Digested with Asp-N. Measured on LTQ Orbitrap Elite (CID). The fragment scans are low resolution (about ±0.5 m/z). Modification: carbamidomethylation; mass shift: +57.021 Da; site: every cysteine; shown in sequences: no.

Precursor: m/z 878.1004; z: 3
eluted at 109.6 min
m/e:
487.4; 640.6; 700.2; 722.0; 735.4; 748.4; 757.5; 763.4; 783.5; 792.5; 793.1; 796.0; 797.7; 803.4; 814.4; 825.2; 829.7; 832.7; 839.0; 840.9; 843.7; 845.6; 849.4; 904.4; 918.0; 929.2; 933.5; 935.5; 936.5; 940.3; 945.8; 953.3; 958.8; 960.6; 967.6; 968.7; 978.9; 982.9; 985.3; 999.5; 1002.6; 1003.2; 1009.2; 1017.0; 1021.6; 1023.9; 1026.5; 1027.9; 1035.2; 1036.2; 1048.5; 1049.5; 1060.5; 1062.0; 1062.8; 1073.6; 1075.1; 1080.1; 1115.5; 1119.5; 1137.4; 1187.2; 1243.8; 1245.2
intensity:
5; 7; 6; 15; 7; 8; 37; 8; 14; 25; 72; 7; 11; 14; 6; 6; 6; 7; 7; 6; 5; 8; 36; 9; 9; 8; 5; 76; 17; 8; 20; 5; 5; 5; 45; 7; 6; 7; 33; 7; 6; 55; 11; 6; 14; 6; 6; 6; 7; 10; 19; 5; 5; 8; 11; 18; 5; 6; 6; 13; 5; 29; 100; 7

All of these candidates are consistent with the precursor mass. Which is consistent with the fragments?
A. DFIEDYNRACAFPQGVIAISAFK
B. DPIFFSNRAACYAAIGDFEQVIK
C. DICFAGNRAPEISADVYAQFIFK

Candidate B. Matches (b and y ions) = 2 for A, 16 for B and 6 for C.

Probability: 0.99
Interpreted peaks:
- 487.4: y4+
- 722.0: b12++
- 757.5: y13++ or b13++
- 763.4: y6+
- 793.1: y14++ or b14++
- 803.4: b7-H2O+
- 849.4: b15++
- 935.5: y8+
- 936.5: y8+ M+1
- 1009.2: b18++
- 1048.5: y9+ or b9+
- 1073.6: b19++
- 1119.5: b10+ or y10+
- 1187.2: b21++
- 1243.8: b22++